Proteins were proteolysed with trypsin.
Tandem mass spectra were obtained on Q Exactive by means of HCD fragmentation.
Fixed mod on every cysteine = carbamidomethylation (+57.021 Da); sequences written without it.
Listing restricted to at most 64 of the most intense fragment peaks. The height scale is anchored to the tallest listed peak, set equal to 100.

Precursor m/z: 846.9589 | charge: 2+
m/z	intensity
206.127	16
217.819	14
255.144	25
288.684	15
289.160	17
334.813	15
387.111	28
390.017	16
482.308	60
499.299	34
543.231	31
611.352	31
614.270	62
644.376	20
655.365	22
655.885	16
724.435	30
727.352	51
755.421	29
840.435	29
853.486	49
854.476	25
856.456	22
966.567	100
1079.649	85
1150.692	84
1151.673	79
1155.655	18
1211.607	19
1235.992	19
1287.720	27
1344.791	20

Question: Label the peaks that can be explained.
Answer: 482.308 y(4) | 611.352 y(5) +E | 724.435 y(6) +I | 853.486 y(7) +E | 966.567 y(8) +I | 1079.649 y(9) +I | 1150.692 y(10) +A | 644.376 y(11)++ +H | 543.231 b(5) | 614.270 b(6) +A | 727.352 b(7) +I | 840.435 b(8) +I | 1211.607 b(11) +EIE | 255.144 y(2)-NH3

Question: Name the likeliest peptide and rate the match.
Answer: GQYGHAIIEIEPLPR
Estimated confidence: 99%